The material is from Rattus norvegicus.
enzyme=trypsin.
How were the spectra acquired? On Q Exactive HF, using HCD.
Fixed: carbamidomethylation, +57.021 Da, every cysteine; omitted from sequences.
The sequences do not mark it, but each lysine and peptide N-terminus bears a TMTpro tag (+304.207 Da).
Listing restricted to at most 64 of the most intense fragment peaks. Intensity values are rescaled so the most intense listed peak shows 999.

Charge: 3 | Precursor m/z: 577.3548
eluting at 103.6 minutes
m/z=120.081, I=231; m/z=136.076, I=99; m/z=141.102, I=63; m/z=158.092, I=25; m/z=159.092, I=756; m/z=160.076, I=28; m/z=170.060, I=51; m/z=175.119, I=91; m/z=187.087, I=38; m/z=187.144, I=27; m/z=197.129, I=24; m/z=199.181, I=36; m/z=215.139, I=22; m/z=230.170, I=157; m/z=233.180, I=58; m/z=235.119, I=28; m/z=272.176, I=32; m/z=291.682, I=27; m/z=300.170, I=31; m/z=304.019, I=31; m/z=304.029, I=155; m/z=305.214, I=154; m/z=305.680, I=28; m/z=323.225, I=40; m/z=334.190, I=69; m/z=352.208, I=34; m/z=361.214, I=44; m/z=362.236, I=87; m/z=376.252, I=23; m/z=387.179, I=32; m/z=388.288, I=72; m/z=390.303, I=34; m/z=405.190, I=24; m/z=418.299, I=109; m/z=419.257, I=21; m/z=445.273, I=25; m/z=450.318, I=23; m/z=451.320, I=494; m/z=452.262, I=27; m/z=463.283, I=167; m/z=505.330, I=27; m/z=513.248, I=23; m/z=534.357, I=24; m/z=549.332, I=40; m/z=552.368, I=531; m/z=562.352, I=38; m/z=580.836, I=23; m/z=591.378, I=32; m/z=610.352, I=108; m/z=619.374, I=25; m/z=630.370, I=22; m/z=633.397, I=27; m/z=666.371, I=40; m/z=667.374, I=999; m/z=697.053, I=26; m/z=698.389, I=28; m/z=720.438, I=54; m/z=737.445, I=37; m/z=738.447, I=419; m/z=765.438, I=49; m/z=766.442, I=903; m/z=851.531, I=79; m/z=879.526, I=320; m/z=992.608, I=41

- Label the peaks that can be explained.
  120.081 imm F, 159.092 imm W, 272.176 LW-CO internal, 300.170 LW internal, 305.214 tag ion, 361.214 y3-NH3++, 362.236 b1+, 445.273 b2-H2O+, 451.320 y1+, 463.283 b2+, 534.357 y2-H2O+, 552.368 y2+, 610.352 b3+, 667.374 b4+, 720.438 y3-H2O+, 738.447 y3+, 766.442 b5+, 851.531 y4+, 879.526 b6+, 992.608 b7+

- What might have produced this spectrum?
  GTFGVLLWTK
Confidence: very high, 99%

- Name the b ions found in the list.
  b1, b2, b3, b4, b5, b6 and b7.

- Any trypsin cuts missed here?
  Count: 0.